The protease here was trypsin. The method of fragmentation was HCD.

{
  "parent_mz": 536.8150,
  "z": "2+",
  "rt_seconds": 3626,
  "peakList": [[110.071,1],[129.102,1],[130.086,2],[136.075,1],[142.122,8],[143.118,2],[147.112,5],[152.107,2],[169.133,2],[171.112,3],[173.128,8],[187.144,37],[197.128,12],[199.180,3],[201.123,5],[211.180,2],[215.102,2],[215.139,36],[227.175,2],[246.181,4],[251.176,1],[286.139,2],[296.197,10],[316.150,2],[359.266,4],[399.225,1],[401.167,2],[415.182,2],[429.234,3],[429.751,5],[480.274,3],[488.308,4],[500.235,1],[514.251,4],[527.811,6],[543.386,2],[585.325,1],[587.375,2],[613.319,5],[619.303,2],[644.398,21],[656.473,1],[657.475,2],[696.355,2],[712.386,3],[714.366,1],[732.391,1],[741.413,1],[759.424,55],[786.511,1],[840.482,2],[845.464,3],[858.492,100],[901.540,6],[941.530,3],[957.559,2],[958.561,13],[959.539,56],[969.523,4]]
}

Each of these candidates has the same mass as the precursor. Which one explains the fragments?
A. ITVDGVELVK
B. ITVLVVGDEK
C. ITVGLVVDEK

Best fit: A
b and y ions matched in the spectrum: 15 for A, 7 for B and 7 for C.

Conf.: firm
Fragment ions:
y(1)-H2O: 129.102
y(1)-NH3: 130.086
y(1): 147.112
internal TV-CO: 173.128
a(2): 187.144
b(2)-H2O: 197.128
internal TV: 201.123
internal VD: 215.102
b(2): 215.139
y(2): 246.181
b(3)-H2O: 296.197
internal TVD: 316.150
y(3): 359.266
internal GVEL: 399.225
internal DGVE: 401.167
b(4): 429.234
y(8)^2: 429.751
y(9)^2: 480.274
y(4): 488.308
precursor-H2O^2: 527.811
b(6): 585.325
y(5): 587.375
y(6): 644.398
b(7)-H2O: 696.355
b(7): 714.366
y(7)-H2O: 741.413
y(7): 759.424
y(8)-H2O: 840.482
y(8): 858.492
y(9)-H2O: 941.530
y(9): 959.539
Looks chimeric with: IGDEIVVVVK (2+), giving b(2) 171.112, b(3) 286.139, b(4) 415.182, y(5) 543.386, y(6) 656.473, y(9) 957.559